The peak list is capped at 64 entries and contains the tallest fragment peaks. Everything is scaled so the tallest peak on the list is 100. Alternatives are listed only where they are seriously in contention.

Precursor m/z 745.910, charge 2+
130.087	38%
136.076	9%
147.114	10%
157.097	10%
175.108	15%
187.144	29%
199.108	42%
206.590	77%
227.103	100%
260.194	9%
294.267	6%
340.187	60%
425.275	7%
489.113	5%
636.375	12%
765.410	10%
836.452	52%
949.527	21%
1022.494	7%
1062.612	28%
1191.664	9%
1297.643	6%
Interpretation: TTPELIAEVNYLK
Estimated confidence: 0.99
Other candidates: nothing close
Modified residues: none | Calculated monoisotopic mass: 1489.8028 Da | Intensity explained: 48% | Protein match: 3-hydroxy-3-methylglutaryl coenzyme A reductase (PF1848, Q8TZX7) | Location: 264-276 | Taxon: Pyrococcus furiosus | Measured neutral mass: 1489.805 Da | Order not shown by the fragments: T1-P3, V9-Y11
Explained peaks:
| m/z | ion |
|---|---|
| 130.087 | y1-NH3+ |
| 136.076 | imm Y |
| 147.114 | y1+ |
| 175.108 | a2+ |
| 260.194 | y2+ |
| 340.187 | int. PEL |
| 636.375 | y5+ |
| 765.410 | y6+ |
| 836.452 | y7+ |
| 949.527 | y8+ |
| 1062.612 | y9+ |
| 1191.664 | y10+ |

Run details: The analysed material came from Pyrococcus furiosus. His-tag pulldown on MagneHis beads from lysed cells, acetone precipitation, SDS-PAGE with 23 gel slices, in-gel trypsin digestion, C18 nanoLC, Q Exactive HF DDA Top30; Mascot-merged results per lane. Sample conditions: strain: HisOnly; material: His-tag affinity eluate from cell lysate; genotype: plasmid expressing 6xHis-tag only; treatment: pulldown bait: His-tag only (control); time: 12 hours growth; medium: half-strength SME with yeast extract, peptone, pyruvate; setting: 95 °C, anaerobic. The protein sample was treated with trypsin for digestion. The data come from Q Exactive HF.